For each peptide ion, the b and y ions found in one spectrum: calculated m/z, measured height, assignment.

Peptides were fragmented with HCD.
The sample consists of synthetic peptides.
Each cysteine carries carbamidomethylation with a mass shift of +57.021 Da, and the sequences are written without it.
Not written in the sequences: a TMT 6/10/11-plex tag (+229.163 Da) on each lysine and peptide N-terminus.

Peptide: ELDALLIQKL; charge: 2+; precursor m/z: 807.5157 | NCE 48
359.213	73	b(1)
472.297	16	b(2)
489.360	14	y(2)
587.324	100	b(3)
617.418	11	y(3)
658.361	54	b(4)
730.502	5	y(4)
771.445	30	b(5)
843.586	2	y(5)
884.529	9	b(6)
997.613	1	b(7)

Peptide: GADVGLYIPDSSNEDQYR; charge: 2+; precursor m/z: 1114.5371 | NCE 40
175.119	23	y(1)
287.192	13	b(1)
338.182	7	y(2)
358.229	13	b(2)
466.241	51	y(3)
473.256	100	b(3)
572.324	17	b(4)
581.268	11	y(4)
629.346	52	b(5)
710.310	2	y(5)
742.430	49	b(6)
824.353	3	y(6)
905.493	35	b(7)
911.385	3	y(7)
998.417	42	y(8)
1018.577	9	b(8)
1113.444	3	y(9)
1210.497	18	y(10)
1230.657	2	b(10)
1323.581	4	y(11)
1486.645	3	y(12)
1599.729	1	y(13)
1656.750	4	y(14)
1755.818	4	y(15)

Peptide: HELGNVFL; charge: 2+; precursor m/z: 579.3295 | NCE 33
132.102	3	y(1)
279.170	24	y(2)
333.692	9	b(4)++
367.229	3	b(1)
390.714	100	b(5)++
440.248	35	b(6)++
496.272	8	b(2)
609.356	6	b(3)
666.377	7	b(4)
780.420	45	b(5)
879.489	26	b(6)
1026.557	2	b(7)

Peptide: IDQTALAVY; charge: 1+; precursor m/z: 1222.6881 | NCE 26
343.254	5	b(1)
458.281	19	b(2)
586.340	9	b(3)
687.387	15	b(4)
758.425	36	b(5)
871.509	64	b(6)
942.546	95	b(7)
1041.614	100	b(8)